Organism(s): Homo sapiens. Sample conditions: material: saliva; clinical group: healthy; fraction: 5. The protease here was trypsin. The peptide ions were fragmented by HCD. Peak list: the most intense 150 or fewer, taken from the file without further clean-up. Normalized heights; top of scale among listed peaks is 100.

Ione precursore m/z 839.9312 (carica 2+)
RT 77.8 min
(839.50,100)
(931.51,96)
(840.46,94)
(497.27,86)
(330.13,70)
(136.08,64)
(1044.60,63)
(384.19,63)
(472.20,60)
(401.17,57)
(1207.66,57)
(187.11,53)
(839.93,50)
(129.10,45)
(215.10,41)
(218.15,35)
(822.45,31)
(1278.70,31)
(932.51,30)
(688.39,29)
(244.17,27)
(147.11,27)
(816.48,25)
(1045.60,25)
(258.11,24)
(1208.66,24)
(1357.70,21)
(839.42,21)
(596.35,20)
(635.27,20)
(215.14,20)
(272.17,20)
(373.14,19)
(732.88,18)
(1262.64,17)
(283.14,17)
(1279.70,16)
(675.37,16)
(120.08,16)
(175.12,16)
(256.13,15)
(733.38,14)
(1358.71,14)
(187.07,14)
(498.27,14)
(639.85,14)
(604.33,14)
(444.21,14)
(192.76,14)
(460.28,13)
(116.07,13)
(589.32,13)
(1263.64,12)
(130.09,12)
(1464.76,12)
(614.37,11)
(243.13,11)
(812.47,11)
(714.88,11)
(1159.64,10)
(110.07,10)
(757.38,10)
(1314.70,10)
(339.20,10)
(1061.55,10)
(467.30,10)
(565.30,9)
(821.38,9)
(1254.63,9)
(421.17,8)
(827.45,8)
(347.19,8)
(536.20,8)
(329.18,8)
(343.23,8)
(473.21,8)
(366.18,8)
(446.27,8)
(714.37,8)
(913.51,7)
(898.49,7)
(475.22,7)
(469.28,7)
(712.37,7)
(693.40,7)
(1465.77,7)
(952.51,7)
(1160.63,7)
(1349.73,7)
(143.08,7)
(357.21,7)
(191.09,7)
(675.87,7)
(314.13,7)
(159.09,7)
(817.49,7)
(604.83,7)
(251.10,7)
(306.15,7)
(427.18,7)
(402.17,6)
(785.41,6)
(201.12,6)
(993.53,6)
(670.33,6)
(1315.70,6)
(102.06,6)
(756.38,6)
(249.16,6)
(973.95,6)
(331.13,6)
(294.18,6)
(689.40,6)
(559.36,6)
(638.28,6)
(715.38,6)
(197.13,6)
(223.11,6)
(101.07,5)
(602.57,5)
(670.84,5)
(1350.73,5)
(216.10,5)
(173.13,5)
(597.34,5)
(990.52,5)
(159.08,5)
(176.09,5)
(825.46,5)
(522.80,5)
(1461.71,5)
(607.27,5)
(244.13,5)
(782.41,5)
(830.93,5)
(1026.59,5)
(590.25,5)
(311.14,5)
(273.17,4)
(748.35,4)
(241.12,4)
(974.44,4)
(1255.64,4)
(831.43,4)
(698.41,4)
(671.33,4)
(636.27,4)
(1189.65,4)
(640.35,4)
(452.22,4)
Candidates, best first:
1. DVDAAYLN[Deamidated]KVELEAK	almost certain, 99%
PTMs: deamidation on N8
Mass error: +1.0 ppm
Backbone bonds with an ion: 13 of 14
From protein: Keratin, type II cytoskeletal 4 (KRT4, P19013)
Organism: Homo sapiens
Order taken from the database: D1-V2
Peaks accounted for:
mz,ion
931.51,y8
330.13,b3
136.08,Y immonium
1044.60,y9
472.20,b5
401.17,b4
1207.66,y10
187.11,a2
839.93,parent^2
129.10,y1-H2O
215.10,b2
218.15,y2
1278.70,y11
932.51,y8 isotope
688.39,y6
147.11,y1
816.48,y7
1045.60,y9 isotope
258.11,internal DAA
1208.66,y10 isotope
635.27,b6
215.14,internal EL-CO
732.88,y13^2
1279.70,y11 isotope
675.37,y12^2
733.38,y13^2 isotope
187.07,internal DA
639.85,y11^2
604.33,y10^2
444.21,a5
460.28,y4
589.32,y5
130.09,y1-NH3
1464.76,y13
243.13,internal EL
421.17,internal DAAY
347.19,y3
329.18,y3-H2O
473.21,b5 isotope
913.51,y8-H2O
1465.77,y13 isotope
1349.73,y12
143.08,internal AA
357.21,internal LN[Deamidated]K
675.87,y12^2 isotope
817.49,y7 isotope
604.83,y10^2 isotope
306.15,internal AAY
402.17,b4 isotope
201.12,y2-NH3
102.06,E immonium
331.13,b3 isotope
689.40,y6 isotope
1350.73,y12 isotope
159.08,internal DA-CO
522.80,y9^2
1461.71,b13
607.27,a6
244.13,internal N[Deamidated]K
830.93,parent-H2O^2
1026.59,y9-H2O
748.35,b7
831.43,parent-H2O^2 isotope
636.27,b6 isotope
1189.65,y10-H2O
640.35,y11^2 isotope